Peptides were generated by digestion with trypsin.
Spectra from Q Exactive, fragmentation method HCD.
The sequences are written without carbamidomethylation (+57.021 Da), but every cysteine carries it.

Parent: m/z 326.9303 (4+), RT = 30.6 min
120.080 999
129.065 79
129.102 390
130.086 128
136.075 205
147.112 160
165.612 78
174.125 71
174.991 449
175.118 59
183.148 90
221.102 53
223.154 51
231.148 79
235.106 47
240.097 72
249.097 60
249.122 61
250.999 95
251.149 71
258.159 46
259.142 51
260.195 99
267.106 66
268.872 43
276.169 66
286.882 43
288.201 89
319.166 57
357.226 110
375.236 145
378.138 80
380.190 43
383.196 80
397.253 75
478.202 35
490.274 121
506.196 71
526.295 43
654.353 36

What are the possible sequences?
1. KFVFEQEHLK (very strong, 99%)

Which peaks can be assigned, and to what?
120.080: F immonium, 129.102: y1-H2O, 147.112: y1, 375.236: b3, 130.086: y1-NH3, 357.226: b3-H2O, 260.195: y2, 383.196: y6-H2O^2+, 397.253: y3, 251.149: HL internal, 276.169: b2, 267.106: EH internal, 249.097: EH-H2O internal, 319.166: y5-NH3^2+, 223.154: HL-CO internal, 259.142: b2-NH3, 258.159: b2-H2O, 526.295: y4, 380.190: EHL internal, 654.353: y5

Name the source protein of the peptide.
Putative guanine nucleotide-exchange factor SED4 (SED4, P25365), residues 102 to 111.

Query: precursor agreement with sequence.
We calculate m/z 326.9304, so the error is -0.3 ppm.

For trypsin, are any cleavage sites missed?
The number of missed sites is 1: after K1.